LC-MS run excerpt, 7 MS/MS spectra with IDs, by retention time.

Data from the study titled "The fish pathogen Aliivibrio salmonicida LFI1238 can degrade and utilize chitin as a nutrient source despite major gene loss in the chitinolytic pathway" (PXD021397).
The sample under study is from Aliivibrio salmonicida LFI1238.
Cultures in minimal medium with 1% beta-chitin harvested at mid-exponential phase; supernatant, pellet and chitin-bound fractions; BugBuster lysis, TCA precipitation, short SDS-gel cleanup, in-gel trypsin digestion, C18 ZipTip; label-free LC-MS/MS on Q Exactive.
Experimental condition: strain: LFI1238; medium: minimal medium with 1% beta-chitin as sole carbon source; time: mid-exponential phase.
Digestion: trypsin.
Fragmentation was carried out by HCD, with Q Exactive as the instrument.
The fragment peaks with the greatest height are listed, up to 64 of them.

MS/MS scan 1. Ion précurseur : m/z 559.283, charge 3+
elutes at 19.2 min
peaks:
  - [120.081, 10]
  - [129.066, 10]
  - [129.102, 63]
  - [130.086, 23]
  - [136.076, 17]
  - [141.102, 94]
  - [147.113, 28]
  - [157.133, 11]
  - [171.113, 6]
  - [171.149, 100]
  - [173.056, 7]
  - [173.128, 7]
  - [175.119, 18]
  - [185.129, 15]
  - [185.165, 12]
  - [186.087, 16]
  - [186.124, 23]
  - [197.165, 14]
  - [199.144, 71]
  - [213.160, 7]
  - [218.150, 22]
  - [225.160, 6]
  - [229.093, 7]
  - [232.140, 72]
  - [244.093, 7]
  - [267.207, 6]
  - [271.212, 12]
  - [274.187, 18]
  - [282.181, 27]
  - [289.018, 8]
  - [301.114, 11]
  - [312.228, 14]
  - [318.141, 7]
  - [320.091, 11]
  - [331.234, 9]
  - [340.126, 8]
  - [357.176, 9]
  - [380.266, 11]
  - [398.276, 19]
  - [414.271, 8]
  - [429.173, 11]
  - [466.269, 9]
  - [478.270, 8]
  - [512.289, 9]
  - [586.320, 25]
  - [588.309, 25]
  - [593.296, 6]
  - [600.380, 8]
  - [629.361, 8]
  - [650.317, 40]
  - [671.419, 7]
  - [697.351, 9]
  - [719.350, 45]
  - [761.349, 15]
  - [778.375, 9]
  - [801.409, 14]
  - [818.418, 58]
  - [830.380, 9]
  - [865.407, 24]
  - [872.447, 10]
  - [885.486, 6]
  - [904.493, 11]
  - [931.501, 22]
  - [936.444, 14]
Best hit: VVIAGDGQASQGDM[Oxidation]IAK (99%)
Backbone bonds with an ion: 11 of 16
Organism: Aliivibrio salmonicida
Ion assignments:
129.102  y1-18
130.086  y1-17
147.113  y1
171.149  a2
199.144  b2
218.150  y2
244.093  AGD internal
301.114  DGQ internal
312.228  b3
320.091  GDM[Oxidation] internal
331.234  y3
357.176  IAGD internal
414.271  y4-64
478.270  y4
586.320  y6-64
593.296  y5
650.317  y6
761.349  y7-17
778.375  y7
801.409  y8-64
865.407  y8
872.447  y9-64
936.444  y9

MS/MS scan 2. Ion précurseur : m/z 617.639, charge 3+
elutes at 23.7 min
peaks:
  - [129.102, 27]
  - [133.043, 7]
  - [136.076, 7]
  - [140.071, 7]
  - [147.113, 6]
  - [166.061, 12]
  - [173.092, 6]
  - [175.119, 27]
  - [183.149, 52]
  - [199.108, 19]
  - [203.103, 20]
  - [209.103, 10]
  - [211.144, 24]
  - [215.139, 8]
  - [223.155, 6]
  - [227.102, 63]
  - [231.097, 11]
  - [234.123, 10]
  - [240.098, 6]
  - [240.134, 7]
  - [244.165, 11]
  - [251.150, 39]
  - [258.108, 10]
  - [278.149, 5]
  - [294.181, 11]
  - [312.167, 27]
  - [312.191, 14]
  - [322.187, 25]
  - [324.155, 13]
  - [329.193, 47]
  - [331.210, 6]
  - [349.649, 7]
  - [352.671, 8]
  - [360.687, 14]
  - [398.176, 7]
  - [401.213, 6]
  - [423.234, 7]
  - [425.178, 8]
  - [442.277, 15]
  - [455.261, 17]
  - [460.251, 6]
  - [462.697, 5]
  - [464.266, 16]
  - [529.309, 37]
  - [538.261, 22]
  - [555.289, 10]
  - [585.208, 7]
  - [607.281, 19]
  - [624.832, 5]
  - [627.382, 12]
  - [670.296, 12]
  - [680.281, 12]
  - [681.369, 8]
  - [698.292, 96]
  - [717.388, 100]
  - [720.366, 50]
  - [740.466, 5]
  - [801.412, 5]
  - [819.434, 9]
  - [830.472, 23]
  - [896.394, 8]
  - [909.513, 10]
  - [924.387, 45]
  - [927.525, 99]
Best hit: IHATDC[Carbamidomethyl]PEPLTSSLPGR (99%)
Backbone bonds with an ion: 13 of 16
Organism: Aliivibrio salmonicida
Ion assignments:
133.043  imm C(cam)
173.092  AT internal
175.119  y1
183.149  PL-28 internal
199.108  PE-28 internal
209.103  HA internal
211.144  PL internal
215.139  LT internal
223.155  a2
227.102  PE internal
251.150  b2
294.181  PLT-18 internal
312.167  y3-17
312.191  PLT internal
322.187  b3
324.155  PEP internal
329.193  y3
349.649  b6^2
398.176  b7^2
423.234  b4
425.178  HATD internal
442.277  y4
455.261  y9-18^2
462.697  b8^2
464.266  y9^2
529.309  y5
538.261  b5
670.296  a6
680.281  b6-18
698.292  b6
717.388  y7
830.472  y8
896.394  a8
909.513  y9-18
924.387  b8
927.525  y9
Likely co-fragmented peptide: TEQELTAEKVPYEVGR, 3+, precursor 616.98. Ions: b2 231.097, y3 331.210, y4 460.251, y6 720.366, y7 819.434

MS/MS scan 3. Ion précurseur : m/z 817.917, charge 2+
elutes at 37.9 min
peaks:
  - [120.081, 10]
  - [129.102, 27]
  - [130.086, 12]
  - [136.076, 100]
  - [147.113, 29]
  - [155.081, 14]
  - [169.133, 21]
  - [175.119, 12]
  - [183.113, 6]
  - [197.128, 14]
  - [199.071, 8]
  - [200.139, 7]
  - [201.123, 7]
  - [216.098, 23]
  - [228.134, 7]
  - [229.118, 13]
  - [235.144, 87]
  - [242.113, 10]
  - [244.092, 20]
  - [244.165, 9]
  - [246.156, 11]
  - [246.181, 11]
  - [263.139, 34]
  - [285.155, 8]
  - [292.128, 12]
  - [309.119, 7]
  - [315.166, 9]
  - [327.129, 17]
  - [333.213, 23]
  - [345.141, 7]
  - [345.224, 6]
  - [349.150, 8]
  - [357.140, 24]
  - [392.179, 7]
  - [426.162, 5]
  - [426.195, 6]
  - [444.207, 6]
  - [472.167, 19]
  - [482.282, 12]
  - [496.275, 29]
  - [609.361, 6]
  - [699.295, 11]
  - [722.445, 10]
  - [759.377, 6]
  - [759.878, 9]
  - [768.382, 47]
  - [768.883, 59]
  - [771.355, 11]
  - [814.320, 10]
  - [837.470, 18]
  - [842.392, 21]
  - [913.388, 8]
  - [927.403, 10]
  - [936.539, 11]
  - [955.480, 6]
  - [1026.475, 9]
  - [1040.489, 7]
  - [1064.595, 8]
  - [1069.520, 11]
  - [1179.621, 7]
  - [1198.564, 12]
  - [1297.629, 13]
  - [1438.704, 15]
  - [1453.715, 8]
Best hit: VPGSDDQVDLIYSVK (99%)
Backbone bonds with an ion: 12 of 14
Organism: Aliivibrio salmonicida
Ion assignments:
129.102  y1-18
130.086  y1-17
136.076  imm Y
147.113  y1
169.133  a2
197.128  b2
242.113  PGS internal
246.181  y2
333.213  y3
357.140  PGSD internal
472.167  PGSDD internal
496.275  y4
609.361  y5
699.295  b7
722.445  y6
759.377  y14-18^2
759.878  y14-18^2 iso1
768.382  y14^2
768.883  y14^2 iso1
837.470  y7
913.388  b9
936.539  y8
1026.475  b10
1064.595  y9
1179.621  y10
1438.704  y13
Likely co-fragmented peptide: YVESQVYQGVVENLAC[Carbamidomethyl]EHVAR, 3+, precursor 817.40. Ions: y1 175.119, y2 246.156, b2 263.139, y3 345.224, b3 392.179, y4 482.282, y6 771.355, y7 842.392, y8 955.480, y9 1069.520, y10 1198.564, y11 1297.629, y13 1453.715

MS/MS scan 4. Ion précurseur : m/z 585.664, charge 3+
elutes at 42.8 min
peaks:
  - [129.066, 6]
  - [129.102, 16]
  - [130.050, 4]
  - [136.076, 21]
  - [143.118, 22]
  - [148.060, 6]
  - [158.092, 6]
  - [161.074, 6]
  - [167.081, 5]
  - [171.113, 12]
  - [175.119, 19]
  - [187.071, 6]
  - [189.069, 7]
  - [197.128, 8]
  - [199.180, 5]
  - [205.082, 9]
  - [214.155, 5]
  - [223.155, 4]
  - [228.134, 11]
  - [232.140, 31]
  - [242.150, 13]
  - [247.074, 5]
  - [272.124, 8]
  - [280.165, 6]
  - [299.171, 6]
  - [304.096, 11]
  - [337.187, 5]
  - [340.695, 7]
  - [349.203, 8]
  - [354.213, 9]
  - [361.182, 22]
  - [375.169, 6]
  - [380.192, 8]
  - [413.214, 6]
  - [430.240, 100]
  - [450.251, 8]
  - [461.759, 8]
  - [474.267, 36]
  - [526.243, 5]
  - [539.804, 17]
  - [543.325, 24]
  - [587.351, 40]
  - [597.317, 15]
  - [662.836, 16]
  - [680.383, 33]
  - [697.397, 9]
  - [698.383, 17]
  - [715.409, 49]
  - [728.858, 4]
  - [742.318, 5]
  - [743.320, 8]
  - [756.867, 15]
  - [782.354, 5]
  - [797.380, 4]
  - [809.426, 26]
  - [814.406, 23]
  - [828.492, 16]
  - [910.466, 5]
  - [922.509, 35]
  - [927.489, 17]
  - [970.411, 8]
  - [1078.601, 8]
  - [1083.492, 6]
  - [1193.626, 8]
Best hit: IKGNTGENLLQLLEGR (99%)
Backbone bonds with an ion: 8 of 15
Organism: Aliivibrio salmonicida
Ion assignments:
158.092  y1-17
175.119  y1
232.140  y2
349.203  y6-18^2
361.182  y3
474.267  y4
587.351  y5
697.397  y6-18
698.383  y6-17
715.409  y6
797.380  b8-17
814.406  b8
828.492  y7
910.466  b9-17
927.489  b9
Likely co-fragmented peptide: AGLGMMDGVLEHIPSAR, 3+, precursor 585.30. Ions: b2 129.066, b3 242.150, b4 299.171, y4 430.240, y5 543.325, y6 680.383, y7 809.426, y8 922.509, y10 1078.601, y11 1193.626

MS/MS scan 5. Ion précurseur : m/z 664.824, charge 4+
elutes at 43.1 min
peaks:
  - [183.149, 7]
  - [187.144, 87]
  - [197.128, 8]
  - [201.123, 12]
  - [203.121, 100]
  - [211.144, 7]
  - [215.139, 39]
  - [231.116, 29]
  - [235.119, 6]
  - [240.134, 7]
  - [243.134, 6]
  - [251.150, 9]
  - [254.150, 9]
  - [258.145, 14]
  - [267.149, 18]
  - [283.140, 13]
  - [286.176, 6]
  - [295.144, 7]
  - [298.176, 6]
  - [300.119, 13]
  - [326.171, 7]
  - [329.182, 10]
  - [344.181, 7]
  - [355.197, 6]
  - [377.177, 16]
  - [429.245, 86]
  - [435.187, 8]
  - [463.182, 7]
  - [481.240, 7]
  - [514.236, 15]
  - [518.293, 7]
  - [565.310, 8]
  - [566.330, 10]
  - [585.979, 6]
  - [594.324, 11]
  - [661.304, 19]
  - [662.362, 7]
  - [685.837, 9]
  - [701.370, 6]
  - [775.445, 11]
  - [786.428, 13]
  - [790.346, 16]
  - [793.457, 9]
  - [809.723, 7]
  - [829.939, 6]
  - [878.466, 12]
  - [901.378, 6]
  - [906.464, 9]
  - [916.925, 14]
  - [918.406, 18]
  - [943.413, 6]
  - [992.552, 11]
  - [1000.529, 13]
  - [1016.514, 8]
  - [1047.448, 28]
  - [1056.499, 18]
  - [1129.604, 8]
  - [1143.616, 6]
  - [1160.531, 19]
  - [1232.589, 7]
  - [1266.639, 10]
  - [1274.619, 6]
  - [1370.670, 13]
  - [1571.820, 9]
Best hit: MVLTELHPSDYPLLEQEFHSDR (90%)
Backbone bonds with an ion: 10 of 21
Organism: Aliivibrio salmonicida
Ion assignments:
203.121  a2
231.116  b2
300.119  PSD internal
326.171  LTE-18 internal
344.181  LTE internal
377.177  y3
463.182  PSDY internal
481.240  TELH internal
514.236  y4
661.304  y5
685.837  y11^2
790.346  y6
901.378  y7-17
916.925  y15^2
918.406  y7
1047.448  y8
1160.531  y9
1370.670  y11
Likely co-fragmented peptide: TLASLGIGSANVDTIIHHEALIPGQK, 4+, precursor 664.62. Ions: b2 215.139, b3 286.176, y4 429.245, y9 992.552, y10 1129.604

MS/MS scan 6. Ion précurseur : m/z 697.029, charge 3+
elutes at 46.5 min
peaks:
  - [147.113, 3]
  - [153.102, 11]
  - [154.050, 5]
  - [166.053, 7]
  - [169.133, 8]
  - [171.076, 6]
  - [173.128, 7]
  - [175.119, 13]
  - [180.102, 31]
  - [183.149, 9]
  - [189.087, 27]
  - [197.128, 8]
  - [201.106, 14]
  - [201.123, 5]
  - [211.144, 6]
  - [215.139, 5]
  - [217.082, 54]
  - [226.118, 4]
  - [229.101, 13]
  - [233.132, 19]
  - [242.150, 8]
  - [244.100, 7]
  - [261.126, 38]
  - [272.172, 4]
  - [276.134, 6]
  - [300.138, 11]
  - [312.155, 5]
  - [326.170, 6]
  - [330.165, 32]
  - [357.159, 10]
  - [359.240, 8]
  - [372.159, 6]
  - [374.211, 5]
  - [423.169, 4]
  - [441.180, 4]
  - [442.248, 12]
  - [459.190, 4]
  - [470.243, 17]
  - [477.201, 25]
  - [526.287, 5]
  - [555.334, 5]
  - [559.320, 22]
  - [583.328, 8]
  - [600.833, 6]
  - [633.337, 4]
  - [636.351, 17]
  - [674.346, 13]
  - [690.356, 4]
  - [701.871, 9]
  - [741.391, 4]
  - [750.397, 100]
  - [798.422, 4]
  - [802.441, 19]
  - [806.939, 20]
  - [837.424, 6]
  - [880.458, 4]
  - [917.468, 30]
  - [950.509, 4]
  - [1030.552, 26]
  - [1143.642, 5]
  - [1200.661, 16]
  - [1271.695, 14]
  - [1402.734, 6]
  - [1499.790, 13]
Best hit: SELM[Oxidation]IPMAGLIDKDAELAR (99%)
Backbone bonds with an ion: 15 of 18
Organism: Aliivibrio salmonicida
Ion assignments:
175.119  y1
183.149  IP-28 internal
189.087  a2
201.106  PM-28 internal
211.144  IP internal
217.082  b2
229.101  PM internal
233.132  LM[Oxidation]-28 internal
242.150  AGL internal
261.126  LM[Oxidation] internal
300.138  PMA internal
312.155  b3-18
330.165  b3
357.159  PMAG internal
359.240  y3
374.211  LM[Oxidation]I internal
459.190  b4-18
470.243  PMAGL internal
477.201  b4
526.287  b5-64
559.320  y5
583.328  PMAGLI internal
600.833  y11^2
636.351  y12^2
674.346  y6
701.871  y13^2
741.391  y14-18^2
750.397  y14^2
798.422  y15-17^2
802.441  y7
806.939  y15^2
880.458  y16^2
917.468  y8
1030.552  y9
1143.642  y10
1200.661  y11
1271.695  y12
1402.734  y13
1499.790  y14
Likely co-fragmented peptide: NSQLLFGPFVDR, 2+, precursor 696.87. Ions: y5 633.337, y6 690.356, y7 837.424, y8 950.509

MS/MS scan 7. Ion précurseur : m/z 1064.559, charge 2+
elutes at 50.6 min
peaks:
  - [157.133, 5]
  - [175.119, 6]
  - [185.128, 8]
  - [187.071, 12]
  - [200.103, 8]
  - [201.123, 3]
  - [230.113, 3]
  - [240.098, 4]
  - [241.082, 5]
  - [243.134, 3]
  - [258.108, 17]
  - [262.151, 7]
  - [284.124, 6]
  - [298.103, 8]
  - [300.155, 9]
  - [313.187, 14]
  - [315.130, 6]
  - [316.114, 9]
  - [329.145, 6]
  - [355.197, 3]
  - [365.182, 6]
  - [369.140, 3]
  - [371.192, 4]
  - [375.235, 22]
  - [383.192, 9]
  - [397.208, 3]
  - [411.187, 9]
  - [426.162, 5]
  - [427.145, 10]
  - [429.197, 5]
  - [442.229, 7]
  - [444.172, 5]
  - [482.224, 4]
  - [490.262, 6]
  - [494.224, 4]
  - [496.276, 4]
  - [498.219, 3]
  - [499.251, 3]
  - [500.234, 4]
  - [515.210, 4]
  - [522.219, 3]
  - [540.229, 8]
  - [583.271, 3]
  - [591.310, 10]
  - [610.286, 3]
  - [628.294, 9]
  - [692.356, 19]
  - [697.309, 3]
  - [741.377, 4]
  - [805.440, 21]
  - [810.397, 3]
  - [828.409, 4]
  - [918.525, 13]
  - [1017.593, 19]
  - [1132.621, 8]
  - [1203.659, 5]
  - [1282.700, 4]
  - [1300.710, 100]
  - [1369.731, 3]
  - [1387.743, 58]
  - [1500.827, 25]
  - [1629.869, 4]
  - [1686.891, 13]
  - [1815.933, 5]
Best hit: LAQEGELSPADVILTTDISR (99%)
Backbone bonds with an ion: 18 of 19
Organism: Aliivibrio salmonicida
Ion assignments:
157.133  a2
175.119  y1
185.128  b2
187.071  EG internal
200.103  AQ internal
201.123  LS internal
230.113  QE-28 internal
240.098  QE-18 internal
243.134  EL internal
258.108  QE internal
262.151  y2
284.124  PAD internal
298.103  EGE-18 internal
300.155  GEL internal
313.187  b3
315.130  QEG internal
316.114  EGE internal
329.145  AQE internal
375.235  y3
383.192  PADV internal
429.197  EGEL internal
442.229  b4
444.172  QEGE internal
482.224  b5-17
490.262  y4
496.276  PADVI internal
499.251  b5
591.310  y5
610.286  b6-18
628.294  b6
692.356  y6
741.377  b7
805.440  y7
810.397  b8-18
828.409  b8
918.525  y8
1017.593  y9
1132.621  y10
1203.659  y11
1282.700  y12-18
1300.710  y12
1369.731  y13-18
1387.743  y13
1500.827  y14
1629.869  y15
1686.891  y16
1815.933  y17